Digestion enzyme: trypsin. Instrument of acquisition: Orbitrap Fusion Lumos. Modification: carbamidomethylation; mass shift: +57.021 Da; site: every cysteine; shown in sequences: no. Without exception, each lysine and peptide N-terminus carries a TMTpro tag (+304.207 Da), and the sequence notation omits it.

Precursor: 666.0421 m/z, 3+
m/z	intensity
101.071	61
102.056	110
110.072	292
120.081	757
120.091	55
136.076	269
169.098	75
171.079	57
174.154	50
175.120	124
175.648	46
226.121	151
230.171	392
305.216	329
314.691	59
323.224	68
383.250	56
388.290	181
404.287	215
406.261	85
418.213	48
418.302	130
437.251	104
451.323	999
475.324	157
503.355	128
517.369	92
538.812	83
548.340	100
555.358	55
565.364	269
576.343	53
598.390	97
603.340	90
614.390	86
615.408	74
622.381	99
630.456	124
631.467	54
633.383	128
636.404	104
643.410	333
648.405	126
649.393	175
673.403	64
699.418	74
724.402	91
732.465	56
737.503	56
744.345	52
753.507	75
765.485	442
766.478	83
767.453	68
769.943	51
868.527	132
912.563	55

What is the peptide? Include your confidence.
VVYVFSTEMANK
Posterior probability: 0.99

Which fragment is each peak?
102.06	imm. E
120.08	imm. F
136.08	imm. Y
305.22	cleaved tag
404.29	b1+
451.32	y1+
503.36	b2+
548.34	y2-NH3+
565.36	y2+
636.40	y3+
648.41	b3-H2O+
765.49	b4+
767.45	y4+
912.56	b5+

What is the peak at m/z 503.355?
m/z 503.355 = b2+; the first 2 residues (VV), charge 1+.

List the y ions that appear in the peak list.
y1, y2, y3 and y4.

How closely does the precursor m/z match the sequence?
The calculated m/z comes out at 666.0405, for an error of +2.4 ppm.

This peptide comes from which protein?
B-cell CLL/lymphoma 9 protein (Bcl9, Q9D219), residues 176 to 187.